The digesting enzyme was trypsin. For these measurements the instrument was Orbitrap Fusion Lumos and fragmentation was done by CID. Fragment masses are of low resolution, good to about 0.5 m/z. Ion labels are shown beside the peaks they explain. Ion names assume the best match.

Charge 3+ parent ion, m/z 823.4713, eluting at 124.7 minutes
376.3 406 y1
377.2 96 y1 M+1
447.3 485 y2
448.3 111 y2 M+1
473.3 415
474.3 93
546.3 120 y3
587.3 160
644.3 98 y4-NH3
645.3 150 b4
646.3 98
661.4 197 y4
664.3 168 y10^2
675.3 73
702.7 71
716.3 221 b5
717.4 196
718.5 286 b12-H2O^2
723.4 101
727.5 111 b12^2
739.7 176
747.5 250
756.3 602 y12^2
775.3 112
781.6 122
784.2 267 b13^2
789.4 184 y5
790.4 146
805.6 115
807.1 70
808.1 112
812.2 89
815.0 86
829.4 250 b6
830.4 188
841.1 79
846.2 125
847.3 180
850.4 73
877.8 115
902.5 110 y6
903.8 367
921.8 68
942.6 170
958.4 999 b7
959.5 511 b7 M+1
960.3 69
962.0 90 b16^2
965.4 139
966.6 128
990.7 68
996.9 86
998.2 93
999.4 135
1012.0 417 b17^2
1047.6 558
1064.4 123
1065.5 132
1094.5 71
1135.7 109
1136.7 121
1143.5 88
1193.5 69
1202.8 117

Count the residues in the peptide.
Residue count: 19.

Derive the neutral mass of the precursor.
2467.392 Da, obtained as 3 × (m/z − 1.00728).

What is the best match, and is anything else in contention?
1. (tmt)-NTAEALEPSPTLILQDVAK(tmt) [99%]

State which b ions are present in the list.
b4, b5, b6, b7, b12, b13, b16 and b17.